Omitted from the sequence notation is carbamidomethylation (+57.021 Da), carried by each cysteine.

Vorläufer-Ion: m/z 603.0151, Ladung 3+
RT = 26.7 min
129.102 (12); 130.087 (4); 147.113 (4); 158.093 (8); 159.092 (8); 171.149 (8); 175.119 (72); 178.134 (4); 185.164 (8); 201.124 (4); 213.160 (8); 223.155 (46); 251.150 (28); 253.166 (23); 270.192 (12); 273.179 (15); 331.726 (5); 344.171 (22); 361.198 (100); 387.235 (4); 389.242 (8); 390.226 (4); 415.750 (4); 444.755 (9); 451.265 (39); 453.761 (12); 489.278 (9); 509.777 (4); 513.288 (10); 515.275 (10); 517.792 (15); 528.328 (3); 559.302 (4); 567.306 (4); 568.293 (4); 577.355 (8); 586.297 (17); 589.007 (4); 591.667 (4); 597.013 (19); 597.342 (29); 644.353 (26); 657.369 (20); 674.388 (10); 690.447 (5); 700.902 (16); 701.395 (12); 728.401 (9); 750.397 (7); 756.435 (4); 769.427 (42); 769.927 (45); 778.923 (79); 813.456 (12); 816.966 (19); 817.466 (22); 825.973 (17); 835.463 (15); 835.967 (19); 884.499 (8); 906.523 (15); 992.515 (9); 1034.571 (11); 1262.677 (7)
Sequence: IRHIGLSEAGVETIRR - 99%
Mass error: +0.6 ppm; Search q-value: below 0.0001; Protein match: Aldo-keto reductase [NADP+] (FRAAL2956, Q0RLK4); Taxon: Frankia alni; Observed mass: 1806.023 Da; Order not fixed by the main ion series: I1-R2, T13-R15
Peak assignments: 175.119 is y1 +R, 273.179 is y4++ +TIR, 674.388 is y5 +E, 387.235 is y6++ +V, 415.750 is y7++ +G, 451.265 is y8++ +A, 559.302 is y10++ +SE, 644.353 is y12++ +GL, 700.902 is y13++ +I, 769.427 is y14++ +H, 513.288 is y14+++, 270.192 is b2 +IR, 577.355 is b5 +HIG, 690.447 is b6 +L, 389.242 is b7++ +S, 906.523 is b8 +E, 453.761 is b8++, 489.278 is b9++ +A, 1034.571 is b10 +G, 517.792 is b10++, 1262.677 is b12 +VE, 816.966 is b15++ +TIR, 158.093 is y1-NH3, 528.328 is y4-NH3, 657.369 is y5-NH3, 756.435 is y6-NH3, 813.456 is y7-NH3, 884.499 is y8-NH3, 253.166 is b2-NH3, 390.226 is b3-NH3, 444.755 is b8-H2O++, 597.013 is p-H2O+++, 597.342 is p-NH3+++, 201.124 is LS internal, 223.155 is HI-CO internal, 251.150 is HI internal, 769.927 is y14++ isotope, 817.466 is b15++ isotope

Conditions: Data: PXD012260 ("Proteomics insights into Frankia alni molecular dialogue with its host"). The sample under study is from Frankia alni ACN14a. Experimental condition: strain: ACN14a. Protein digestion was performed with trypsin. The instrument used was Q Exactive.